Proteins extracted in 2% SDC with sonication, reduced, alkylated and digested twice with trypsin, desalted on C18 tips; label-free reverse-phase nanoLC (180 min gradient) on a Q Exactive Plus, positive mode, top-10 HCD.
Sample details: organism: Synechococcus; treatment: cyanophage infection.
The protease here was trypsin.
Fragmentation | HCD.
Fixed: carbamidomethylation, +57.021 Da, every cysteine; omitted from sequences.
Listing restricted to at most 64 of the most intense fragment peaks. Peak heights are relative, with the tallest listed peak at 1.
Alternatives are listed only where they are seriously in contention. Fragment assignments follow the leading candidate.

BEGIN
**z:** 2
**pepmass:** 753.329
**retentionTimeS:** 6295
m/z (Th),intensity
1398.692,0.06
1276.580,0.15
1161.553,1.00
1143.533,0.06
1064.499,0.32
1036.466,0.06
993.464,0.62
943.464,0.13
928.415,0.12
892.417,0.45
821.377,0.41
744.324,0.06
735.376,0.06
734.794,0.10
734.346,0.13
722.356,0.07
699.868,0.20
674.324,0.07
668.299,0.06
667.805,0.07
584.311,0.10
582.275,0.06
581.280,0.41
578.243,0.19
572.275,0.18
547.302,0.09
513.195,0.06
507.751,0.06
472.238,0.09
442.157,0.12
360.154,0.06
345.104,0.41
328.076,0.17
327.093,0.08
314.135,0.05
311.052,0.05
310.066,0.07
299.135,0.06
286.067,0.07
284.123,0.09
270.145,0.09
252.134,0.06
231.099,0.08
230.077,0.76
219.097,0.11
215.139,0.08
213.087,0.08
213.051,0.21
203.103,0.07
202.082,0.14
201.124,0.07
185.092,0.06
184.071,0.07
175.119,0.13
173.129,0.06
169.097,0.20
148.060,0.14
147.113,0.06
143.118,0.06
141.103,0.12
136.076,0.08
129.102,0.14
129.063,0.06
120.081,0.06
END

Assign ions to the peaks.
120.081 immonium F; 141.103 internal-PA-CO; 148.060 y(1); 169.097 internal-PA; 185.092 internal-DP-CO; 202.082 a(2); 213.051 b(2)-NH3; 213.087 internal-DP; 219.097 y(2); 230.077 b(2); 252.134 internal-PAT-H2O; 270.145 internal-PAT; 284.123 internal-DPA; 327.093 b(3)-H2O; 328.076 b(3)-NH3; 345.104 b(3); 360.154 internal-PFD; 442.157 b(4); 513.195 b(5); 572.275 y(11)-H2O++; 578.243 y(5); 581.280 y(11)++; 584.311 internal-PATASR; 734.346 y(6); 744.324 p-H2O++; 821.377 y(7); 892.417 y(8); 928.415 b(9); 993.464 y(9); 1064.499 y(10); 1143.533 y(11)-H2O; 1161.553 y(11); 1276.580 y(12)

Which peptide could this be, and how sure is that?
NDDPATASRPFDAE, secure, 99%